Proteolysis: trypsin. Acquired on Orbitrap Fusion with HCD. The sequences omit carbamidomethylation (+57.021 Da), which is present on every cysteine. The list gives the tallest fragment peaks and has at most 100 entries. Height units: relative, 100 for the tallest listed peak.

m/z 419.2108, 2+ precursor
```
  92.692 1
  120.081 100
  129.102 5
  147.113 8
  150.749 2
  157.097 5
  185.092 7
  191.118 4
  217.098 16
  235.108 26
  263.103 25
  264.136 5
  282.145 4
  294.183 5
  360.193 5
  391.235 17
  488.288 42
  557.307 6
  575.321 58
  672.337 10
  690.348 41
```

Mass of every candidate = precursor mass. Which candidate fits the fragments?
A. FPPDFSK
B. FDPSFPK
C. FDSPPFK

It's C: FDSPPFK.

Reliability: secure
Ion assignments: 120.081 imm. F, 575.321 y5, 488.288 y4, 690.348 y6, 235.108 a2, 263.103 b2, 391.235 y3, 672.337 y6-H2O, 147.113 y1, 185.092 int(SP), 557.307 y5-H2O, 264.136 int(SPP-H2O), 157.097 int(SP-CO), 129.102 y1-H2O, 294.183 y2, 282.145 int(SPP)